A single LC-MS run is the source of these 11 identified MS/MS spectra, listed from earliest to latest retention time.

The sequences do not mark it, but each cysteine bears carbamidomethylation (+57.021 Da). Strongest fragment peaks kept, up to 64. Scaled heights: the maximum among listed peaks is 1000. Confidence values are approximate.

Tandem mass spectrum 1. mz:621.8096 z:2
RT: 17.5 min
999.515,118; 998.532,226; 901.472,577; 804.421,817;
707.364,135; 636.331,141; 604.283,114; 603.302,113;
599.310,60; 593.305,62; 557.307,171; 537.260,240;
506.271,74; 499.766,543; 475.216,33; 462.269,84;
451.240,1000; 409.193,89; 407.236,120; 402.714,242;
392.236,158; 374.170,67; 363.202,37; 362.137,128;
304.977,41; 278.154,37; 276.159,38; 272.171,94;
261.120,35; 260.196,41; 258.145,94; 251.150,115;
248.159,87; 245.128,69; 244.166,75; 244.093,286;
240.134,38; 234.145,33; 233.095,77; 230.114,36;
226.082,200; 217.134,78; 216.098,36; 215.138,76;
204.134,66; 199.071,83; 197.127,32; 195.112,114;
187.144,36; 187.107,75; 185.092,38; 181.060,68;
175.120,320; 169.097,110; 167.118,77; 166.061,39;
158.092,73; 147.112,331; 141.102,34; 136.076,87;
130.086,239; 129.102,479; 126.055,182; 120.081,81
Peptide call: ENPPPAVSSSTR picked at isotope +1
Probability correct: 99%
Mods: none | Stretches of unproven order: E1-N2, S10-T11
Marked peaks: 141.102 int(PA-CO), 158.092 y1-NH3, 167.118 int(PP-CO), 169.097 int(PA), 175.120 y1, 187.107 int(VS), 195.112 int(PP), 216.098 a2, 226.082 b2-H2O, 240.134 int(AVS-H2O), 244.093 b2, 258.145 int(AVS), 363.202 y3, 402.714 y8++, 451.240 y9++, 462.269 int(PPPAV), 499.766 y10++, 537.260 y5, 636.331 y6, 707.364 y7, 804.421 y8, 901.472 y9, 998.532 y10

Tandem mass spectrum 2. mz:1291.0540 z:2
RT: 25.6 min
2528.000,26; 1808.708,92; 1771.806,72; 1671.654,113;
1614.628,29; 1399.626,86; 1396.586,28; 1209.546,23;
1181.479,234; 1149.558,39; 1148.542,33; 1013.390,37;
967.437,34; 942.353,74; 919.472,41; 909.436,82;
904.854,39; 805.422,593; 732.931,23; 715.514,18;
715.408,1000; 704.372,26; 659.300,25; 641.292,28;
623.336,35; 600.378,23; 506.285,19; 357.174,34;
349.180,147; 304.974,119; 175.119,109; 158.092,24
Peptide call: SVESQGAIHGSMSQPAAGCSSSDSSR picked at isotope +1
Probability correct: 90%
Mods: only the fixed ones | Stretches of unproven order: S1-A7, S11-M12, S13-Q14, P15-A16, G18-D23
Marked peaks: 158.092 y1-NH3, 175.119 y1, 349.180 y3, 641.292 b7-H2O, 659.300 b7, 904.854 y18++, 909.436 b9, 942.353 y9, 1013.390 y10, 1181.479 y12, 1396.586 y14, 1399.626 b14, 1614.628 y16, 1671.654 y17, 1808.708 y18

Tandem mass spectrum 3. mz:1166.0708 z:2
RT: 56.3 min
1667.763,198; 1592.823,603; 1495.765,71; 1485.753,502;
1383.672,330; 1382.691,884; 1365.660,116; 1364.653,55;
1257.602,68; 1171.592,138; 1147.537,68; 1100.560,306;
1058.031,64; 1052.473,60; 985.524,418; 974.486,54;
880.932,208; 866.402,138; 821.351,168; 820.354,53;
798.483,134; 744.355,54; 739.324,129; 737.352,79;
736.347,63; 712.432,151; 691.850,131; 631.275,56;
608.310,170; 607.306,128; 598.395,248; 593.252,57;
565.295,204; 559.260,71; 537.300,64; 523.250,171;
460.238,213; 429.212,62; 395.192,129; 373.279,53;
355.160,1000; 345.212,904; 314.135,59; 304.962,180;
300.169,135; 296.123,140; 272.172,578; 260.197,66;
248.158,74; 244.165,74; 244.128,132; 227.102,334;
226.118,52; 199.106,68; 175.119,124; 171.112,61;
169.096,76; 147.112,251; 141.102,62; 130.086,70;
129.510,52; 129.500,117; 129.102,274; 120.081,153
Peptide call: ESPAPEQPLPNAN(+0.98)GTDNPGAILK
Probability correct: 99%
Mods: deamidation on N13 | Mass error: -5.1 ppm | Stretches of unproven order: E1-S2, A4-Q7, P10-N11, G14-D16, P18-A20
Marked peaks: 129.102 y1-H2O, 130.086 y1-NH3, 147.112 y1, 226.118 int(PGA), 260.197 y2, 296.123 b3-H2O, 314.135 b3, 355.160 int(PEQ), 373.279 y3, 395.192 int(PAPE), 523.250 int(PAPEQ), 565.295 int(PEQPL), 593.252 b6-H2O, 598.395 y6, 691.850 y14++, 712.432 y7, 739.324 b7, 985.524 y10, 1058.031 y21++, 1100.560 y11, 1171.592 y12, 1365.660 y14-NH3, 1382.691 y14, 1495.765 y15, 1592.823 y16

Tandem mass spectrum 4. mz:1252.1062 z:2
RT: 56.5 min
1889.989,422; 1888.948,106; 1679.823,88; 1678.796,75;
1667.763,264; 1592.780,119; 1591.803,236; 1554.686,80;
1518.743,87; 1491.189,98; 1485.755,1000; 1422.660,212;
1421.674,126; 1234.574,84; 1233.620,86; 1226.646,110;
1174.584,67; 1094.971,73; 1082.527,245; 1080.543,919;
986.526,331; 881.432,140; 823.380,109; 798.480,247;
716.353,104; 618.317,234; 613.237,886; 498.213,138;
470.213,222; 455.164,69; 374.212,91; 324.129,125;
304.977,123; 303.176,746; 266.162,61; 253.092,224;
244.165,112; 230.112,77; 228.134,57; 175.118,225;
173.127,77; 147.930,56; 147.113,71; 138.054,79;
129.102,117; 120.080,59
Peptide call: SAMAHDPISPVLSDPHLDTVDQR picked at isotope +2
Probability correct: 90%
Mods: none | Stretches of unproven order: S1-H5, P7-I8, P10-D14, H16-D18, T19-D21
Marked peaks: 175.118 y1, 253.092 int(HD), 303.176 y2, 324.129 int(AHD), 470.213 a5, 498.213 b5, 613.237 b6, 618.317 y5, 823.380 b8, 1080.543 y9, 1421.674 b14, 1518.743 b15, 1591.803 y14, 1888.948 y17

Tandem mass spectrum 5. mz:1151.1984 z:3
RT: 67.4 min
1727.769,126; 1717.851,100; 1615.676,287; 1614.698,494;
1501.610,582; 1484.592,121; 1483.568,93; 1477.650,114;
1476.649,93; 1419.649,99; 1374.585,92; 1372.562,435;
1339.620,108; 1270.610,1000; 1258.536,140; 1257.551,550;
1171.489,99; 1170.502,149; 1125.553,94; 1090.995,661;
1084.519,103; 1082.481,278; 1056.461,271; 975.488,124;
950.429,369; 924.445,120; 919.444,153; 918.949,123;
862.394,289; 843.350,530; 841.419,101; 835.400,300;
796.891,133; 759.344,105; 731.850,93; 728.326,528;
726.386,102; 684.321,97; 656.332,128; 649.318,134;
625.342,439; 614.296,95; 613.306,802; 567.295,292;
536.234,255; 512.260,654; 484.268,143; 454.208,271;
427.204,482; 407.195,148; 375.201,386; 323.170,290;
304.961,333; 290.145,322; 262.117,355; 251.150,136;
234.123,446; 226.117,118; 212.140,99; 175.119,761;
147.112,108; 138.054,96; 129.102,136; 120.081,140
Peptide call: NFLHLTDKDGEPPQMLLEDSNNVDDSVHDR picked at isotope +1
Probability correct: 99%
Mods: none | Stretches of unproven order: N1-F2, K8-E11, P13-Q14, N22-V23, S26-V27
Marked peaks: 120.081 F immonium, 175.119 y1, 226.117 int(PQ), 234.123 a2, 251.150 int(LH), 262.117 b2, 290.145 y2, 323.170 int(PPQ), 375.201 b3, 427.204 y3, 454.208 int(PPQM), 484.268 a4, 512.260 b4, 567.295 int(PPQML), 613.306 y5, 625.342 b5, 684.321 b12++, 726.386 b6, 728.326 y6, 796.891 b14++, 841.419 b7, 843.350 y7, 862.394 b15++, 918.949 b16++, 919.444 b16++ iso1, 975.488 b17++, 1056.461 y9, 1082.481 y19-NH3++, 1090.995 y19++, 1170.502 y10, 1257.551 y11, 1270.610 b11, 1372.562 y12, 1419.649 b25++, 1484.592 y13-NH3, 1501.610 y13, 1614.698 y14, 1727.769 y15

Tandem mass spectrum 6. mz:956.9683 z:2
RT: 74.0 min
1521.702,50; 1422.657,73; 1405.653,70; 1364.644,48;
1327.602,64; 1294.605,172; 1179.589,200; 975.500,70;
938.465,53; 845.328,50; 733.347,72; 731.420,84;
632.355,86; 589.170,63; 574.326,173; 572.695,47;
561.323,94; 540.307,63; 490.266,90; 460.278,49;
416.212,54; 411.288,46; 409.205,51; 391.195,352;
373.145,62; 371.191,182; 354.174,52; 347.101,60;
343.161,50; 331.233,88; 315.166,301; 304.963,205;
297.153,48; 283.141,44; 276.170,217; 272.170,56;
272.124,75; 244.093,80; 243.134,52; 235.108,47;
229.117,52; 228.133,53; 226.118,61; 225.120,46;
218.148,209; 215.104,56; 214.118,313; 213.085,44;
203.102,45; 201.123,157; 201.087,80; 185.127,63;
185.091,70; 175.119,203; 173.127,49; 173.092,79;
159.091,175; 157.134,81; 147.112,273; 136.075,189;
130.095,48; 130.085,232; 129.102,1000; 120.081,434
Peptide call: FKDVQDGFEDVATELAK picked at isotope +1
Probability correct: 99%
Mods: none | Stretches of unproven order: F1-K2, G7-F8, E9-D10
Marked peaks: 120.081 F immonium, 129.102 y1-H2O, 130.085 y1-NH3, 147.112 y1, 201.123 y2-NH3, 218.148 y2, 276.170 b2, 331.233 y3, 343.161 int(DVQ), 391.195 b3, 460.278 y4, 490.266 b4, 561.323 y5, 632.355 y6, 731.420 y7, 733.347 b6, 975.500 y9, 1179.589 y11, 1294.605 y12, 1405.653 y13-NH3, 1422.657 y13

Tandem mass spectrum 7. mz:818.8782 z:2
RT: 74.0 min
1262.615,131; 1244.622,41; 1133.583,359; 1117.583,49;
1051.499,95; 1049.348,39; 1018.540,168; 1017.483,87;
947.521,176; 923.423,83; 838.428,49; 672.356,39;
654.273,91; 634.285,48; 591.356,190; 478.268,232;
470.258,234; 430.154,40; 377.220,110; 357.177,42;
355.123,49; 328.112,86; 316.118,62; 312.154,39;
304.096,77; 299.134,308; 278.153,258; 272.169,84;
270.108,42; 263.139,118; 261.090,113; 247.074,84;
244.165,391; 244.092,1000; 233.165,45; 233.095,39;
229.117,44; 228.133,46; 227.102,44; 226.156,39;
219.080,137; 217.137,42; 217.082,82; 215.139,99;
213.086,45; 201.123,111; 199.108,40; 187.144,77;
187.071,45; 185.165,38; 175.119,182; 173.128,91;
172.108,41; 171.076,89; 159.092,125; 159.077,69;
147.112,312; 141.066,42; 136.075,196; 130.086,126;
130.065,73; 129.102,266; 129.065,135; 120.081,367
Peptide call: AGDMEN(+0.98)AENILTVMK
Probability correct: 99%
Mods: deamidation on N6 | Mass error: -4.0 ppm | Stretches of unproven order: A1-G2, N6-A7, E8-I10
Marked peaks: 129.065 b2, 129.102 y1-H2O, 130.086 y1-NH3, 147.112 y1, 244.092 b3, 278.153 y2, 304.096 int(GDM), 357.177 int(ENI), 377.220 y3, 430.154 int(N(+0.98)AEN), 470.258 int(ENIL), 478.268 y4, 591.356 y5, 947.521 y8, 1133.583 y10, 1244.622 y11-H2O, 1262.615 y11

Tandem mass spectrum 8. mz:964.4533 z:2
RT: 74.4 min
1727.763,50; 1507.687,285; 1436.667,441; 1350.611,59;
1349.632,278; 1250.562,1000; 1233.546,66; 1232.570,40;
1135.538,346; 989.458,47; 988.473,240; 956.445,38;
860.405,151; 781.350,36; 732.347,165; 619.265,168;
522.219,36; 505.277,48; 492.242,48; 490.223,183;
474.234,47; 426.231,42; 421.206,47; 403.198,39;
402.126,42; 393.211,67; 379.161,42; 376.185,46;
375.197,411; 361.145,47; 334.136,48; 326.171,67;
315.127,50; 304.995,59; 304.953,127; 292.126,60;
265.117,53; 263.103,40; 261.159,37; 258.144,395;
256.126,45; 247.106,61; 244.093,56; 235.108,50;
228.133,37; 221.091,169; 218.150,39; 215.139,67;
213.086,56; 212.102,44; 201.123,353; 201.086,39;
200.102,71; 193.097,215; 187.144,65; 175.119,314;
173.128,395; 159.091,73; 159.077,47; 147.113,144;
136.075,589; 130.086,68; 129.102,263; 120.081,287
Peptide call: SLGYASVN(+0.98)FQQLEDAER
Probability correct: 99%
Mods: deamidation on N8 | Mass error: -2.0 ppm | Stretches of unproven order: S1-L2, A15-E16
Marked peaks: 120.081 F immonium, 136.075 Y immonium, 159.077 int(AS), 173.128 a2, 175.119 y1, 193.097 int(GY-CO), 201.086 int(AE), 201.123 b2, 221.091 int(GY), 235.108 int(YA), 258.144 b3, 263.103 int(N(+0.98)F), 292.126 int(GYA), 375.197 y3, 379.161 int(GYAS), 393.211 a4, 403.198 b4-H2O, 421.206 b4, 474.234 b5-H2O, 490.223 y4, 492.242 b5, 619.265 y5, 732.347 y6, 860.405 y7, 988.473 y8, 1135.538 y9, 1232.570 y10-H2O, 1233.546 y10-NH3, 1250.562 y10, 1349.632 y11, 1436.667 y12, 1507.687 y13, 1727.763 y15

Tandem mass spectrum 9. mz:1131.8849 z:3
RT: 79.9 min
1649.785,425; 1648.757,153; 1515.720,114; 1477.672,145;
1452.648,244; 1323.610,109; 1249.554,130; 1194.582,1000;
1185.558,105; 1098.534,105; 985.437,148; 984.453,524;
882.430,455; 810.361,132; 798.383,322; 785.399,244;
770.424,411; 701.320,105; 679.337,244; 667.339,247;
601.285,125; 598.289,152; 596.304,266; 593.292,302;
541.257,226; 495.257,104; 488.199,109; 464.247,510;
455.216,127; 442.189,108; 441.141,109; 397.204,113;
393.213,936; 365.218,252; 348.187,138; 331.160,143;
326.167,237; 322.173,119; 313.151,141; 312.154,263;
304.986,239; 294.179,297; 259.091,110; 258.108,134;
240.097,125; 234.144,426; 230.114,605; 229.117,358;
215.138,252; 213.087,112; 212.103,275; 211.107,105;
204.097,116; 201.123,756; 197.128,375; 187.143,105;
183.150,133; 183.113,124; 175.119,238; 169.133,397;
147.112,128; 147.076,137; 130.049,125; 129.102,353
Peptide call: EVTQTESAIALLKDEDPVEEPLGEMATFNSK picked at isotope +2
Probability correct: 90%
Mods: none | Stretches of unproven order: E1-V2, T3-D16, P17-V18, P21-L22, G23-E24
Marked peaks: 129.102 y1-H2O, 147.112 y1, 201.123 a2, 211.107 b2-H2O, 229.117 b2, 234.144 y2, 312.154 b3-H2O, 326.167 int(PVE), 331.160 y3-NH3, 348.187 y3, 397.204 int(EPLG), 455.216 y8-H2O++, 488.199 int(KDED), 495.257 y4, 541.257 b5-H2O, 596.304 y5, 667.339 y6, 798.383 y7, 984.453 y9, 1194.582 y11, 1323.610 y12, 1452.648 y13, 1648.757 y15

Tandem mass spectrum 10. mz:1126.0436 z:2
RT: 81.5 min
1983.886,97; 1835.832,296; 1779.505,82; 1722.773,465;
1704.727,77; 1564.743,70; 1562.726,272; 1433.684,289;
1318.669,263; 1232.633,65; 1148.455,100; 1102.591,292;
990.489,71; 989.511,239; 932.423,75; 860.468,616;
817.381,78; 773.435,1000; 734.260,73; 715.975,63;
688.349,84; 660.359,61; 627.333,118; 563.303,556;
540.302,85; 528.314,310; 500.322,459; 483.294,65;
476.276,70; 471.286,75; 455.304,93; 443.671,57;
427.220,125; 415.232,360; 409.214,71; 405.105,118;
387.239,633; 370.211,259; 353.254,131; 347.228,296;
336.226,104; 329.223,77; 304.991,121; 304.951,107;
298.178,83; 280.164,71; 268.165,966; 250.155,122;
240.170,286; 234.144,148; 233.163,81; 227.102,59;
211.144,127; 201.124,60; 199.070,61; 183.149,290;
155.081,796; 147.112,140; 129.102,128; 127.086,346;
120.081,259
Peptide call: GPLFLCEDSELESPLSELSK picked at isotope +1
Probability correct: 99%
Mods: only the fixed ones | Stretches of unproven order: G1-P2, S9-E10, P14-L15
Marked peaks: 120.081 F immonium, 127.086 a2, 129.102 y1-H2O, 147.112 y1, 155.081 b2, 183.149 int(PL-CO), 201.124 int(LS), 211.144 int(PL), 234.144 y2, 240.170 a3, 250.155 b3-H2O, 268.165 b3, 329.223 y3-H2O, 347.228 y3, 387.239 a4, 405.105 int(CED), 415.232 b4, 427.220 int(LESP), 476.276 y4, 500.322 a5, 528.314 b5, 540.302 int(PLSEL), 563.303 y5, 627.333 int(PLSELS), 688.349 b6, 773.435 y7, 817.381 b7, 860.468 y8, 932.423 b8, 989.511 y9, 1102.591 y10, 1318.669 y12, 1433.684 y13, 1562.726 y14, 1722.773 y15, 1835.832 y16

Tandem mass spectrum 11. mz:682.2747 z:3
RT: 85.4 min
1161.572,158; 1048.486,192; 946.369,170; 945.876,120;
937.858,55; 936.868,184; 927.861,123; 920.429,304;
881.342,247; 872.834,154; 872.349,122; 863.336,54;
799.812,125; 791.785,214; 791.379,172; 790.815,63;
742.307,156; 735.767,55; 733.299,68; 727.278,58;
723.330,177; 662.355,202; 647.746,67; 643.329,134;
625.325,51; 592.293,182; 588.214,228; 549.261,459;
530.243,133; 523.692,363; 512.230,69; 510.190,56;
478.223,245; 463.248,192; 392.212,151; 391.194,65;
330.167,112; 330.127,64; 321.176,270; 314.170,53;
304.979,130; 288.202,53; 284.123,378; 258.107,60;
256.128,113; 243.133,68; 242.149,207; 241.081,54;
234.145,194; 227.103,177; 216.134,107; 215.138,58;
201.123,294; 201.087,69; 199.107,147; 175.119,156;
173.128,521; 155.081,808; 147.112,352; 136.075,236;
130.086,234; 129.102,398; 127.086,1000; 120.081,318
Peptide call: GPEYDAFLDEFMEAASSK plus a calcium ion in place of two protons (+37.947 Da), site not determined
Probability correct: 90%
Marked peaks: 120.081 F immonium, 127.086 a2, 129.102 y1-H2O, 130.086 y1-NH3, 136.075 Y immonium, 147.112 y1, 155.081 b2, 199.107 int(PE-CO), 201.087 int(EA), 216.134 y2-H2O, 227.103 int(PE), 234.145 y2, 256.128 a3, 284.123 b3, 321.176 y3, 392.212 y4, 463.248 y5, 592.293 y6, 723.330 y7, 790.815 y14-H2O++, 799.812 y14++, 872.349 y15-H2O++, 872.834 y15-NH3++, 881.342 y15++, 936.868 y16-H2O++, 945.876 y16++

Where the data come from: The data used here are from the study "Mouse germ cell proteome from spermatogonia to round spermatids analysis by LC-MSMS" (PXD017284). The sample was sourced from Mus musculus. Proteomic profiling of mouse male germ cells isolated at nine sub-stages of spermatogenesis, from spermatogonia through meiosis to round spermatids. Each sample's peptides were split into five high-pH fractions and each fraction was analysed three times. Recorded for this sample: material: male germ cells; time: round spermatids; fraction: fraction 1. Proteins were cut into peptides with trypsin. Note that the data were acquired on Q Exactive HF with HCD fragmentation.